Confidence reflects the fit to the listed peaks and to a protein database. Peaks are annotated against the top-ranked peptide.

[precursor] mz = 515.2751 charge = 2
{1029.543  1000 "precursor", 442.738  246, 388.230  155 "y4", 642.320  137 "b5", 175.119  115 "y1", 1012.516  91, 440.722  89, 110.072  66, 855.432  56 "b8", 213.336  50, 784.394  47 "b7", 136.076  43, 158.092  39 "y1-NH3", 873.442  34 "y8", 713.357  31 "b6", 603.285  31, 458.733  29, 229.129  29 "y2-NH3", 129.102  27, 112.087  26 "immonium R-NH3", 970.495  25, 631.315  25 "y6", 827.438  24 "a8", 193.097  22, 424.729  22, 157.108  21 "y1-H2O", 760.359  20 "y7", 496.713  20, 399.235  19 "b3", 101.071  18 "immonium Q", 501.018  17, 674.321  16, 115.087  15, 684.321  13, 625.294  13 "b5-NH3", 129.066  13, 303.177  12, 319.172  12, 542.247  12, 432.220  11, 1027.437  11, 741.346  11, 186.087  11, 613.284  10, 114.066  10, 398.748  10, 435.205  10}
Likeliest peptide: RLEQDAAAR
Conf.: confident
Mods: none
Formula: C41H72N16O15
Calculated monoisotopic mass: 1028.5363 Da
Mass error: -0.6 ppm
Backbone bonds with an ion: 7 of 8
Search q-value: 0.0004
Precursor neutral mass: 1028.536 Da
Stretches of unproven order: Q4-D5

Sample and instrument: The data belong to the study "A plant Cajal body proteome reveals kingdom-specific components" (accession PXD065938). Sample source (organism): Nicotiana benthamiana. Sample conditions: material: leaf; extract: streptavidin-enriched biotinylated proteins; treatment: biotin labelling; method: Q Exactive HF, top7; pooled peak list. Protease: trypsin. The peak lists were processed by MaxQuant, which moves fragments of known charge to their 1+ m/z.